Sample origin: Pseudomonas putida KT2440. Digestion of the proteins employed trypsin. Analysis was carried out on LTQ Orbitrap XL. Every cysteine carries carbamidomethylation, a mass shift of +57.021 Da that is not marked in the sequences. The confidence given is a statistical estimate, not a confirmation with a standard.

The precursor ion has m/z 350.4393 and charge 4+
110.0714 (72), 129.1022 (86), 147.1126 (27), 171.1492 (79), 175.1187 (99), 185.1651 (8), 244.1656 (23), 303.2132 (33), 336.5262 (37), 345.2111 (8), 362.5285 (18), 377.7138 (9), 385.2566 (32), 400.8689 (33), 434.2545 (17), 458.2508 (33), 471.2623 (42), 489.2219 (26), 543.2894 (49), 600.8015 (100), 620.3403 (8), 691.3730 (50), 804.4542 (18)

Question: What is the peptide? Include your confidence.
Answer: VVDGSHLASTEKR - 0.99

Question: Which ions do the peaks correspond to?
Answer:
110.0714  imm(H)
171.1492  a2
175.1187  y1
303.2132  y2
362.5285  y10+++
400.8689  y11+++
471.2623  y8++
543.2894  y10++
600.8015  y11++
620.3403  y5
691.3730  y6
804.4542  y7

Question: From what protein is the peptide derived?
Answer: Transposase (PP_1865, Q877V8), residues 111 to 123.

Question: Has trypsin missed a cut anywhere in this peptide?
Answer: 1, located after K12.